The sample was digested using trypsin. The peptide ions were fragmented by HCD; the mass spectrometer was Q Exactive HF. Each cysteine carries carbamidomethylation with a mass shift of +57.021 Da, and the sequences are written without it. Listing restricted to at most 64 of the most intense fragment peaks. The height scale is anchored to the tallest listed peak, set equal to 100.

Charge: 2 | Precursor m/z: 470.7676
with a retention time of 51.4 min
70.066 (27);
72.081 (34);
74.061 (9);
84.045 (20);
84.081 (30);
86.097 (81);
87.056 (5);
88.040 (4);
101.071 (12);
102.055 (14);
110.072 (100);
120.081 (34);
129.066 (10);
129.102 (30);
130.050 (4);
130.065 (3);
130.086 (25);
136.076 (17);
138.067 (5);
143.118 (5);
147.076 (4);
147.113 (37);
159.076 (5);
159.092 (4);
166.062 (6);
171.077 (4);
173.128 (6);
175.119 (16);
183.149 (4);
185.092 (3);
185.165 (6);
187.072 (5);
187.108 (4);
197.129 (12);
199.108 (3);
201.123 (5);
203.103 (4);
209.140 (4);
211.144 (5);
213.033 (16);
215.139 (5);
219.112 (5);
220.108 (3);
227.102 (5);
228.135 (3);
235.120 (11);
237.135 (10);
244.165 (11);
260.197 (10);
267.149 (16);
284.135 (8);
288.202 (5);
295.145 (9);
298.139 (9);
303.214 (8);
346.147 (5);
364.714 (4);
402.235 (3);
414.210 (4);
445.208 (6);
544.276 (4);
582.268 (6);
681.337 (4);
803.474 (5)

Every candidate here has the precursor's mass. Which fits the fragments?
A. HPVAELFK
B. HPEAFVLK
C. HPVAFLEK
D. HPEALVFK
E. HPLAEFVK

Answer: B
Matched fragment ions of the b and y series: 4 for A, 7 for B, 4 for C, 4 for D and 4 for E.

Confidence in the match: 95%
Marked peaks:
- 110.072: immonium H
- 86.097: immonium L/I
- 147.113: y1
- 72.081: immonium V
- 120.081: immonium F
- 84.081: immonium K-NH3
- 129.102: y1-H2O
- 70.066: immonium P
- 130.086: y1-NH3
- 84.045: immonium E-H2O
- 102.055: immonium E
- 235.120: b2
- 260.197: y2
- 298.139: int(PEA)
- 445.208: int(PEAF)
- 582.268: b5
- 803.474: y7
- 346.147: b3-H2O
- 227.102: int(PE)
- 219.112: int(AF)
- 681.337: b6
- 544.276: int(PEAFV)
- 402.235: y7++
- 199.108: int(PE-CO)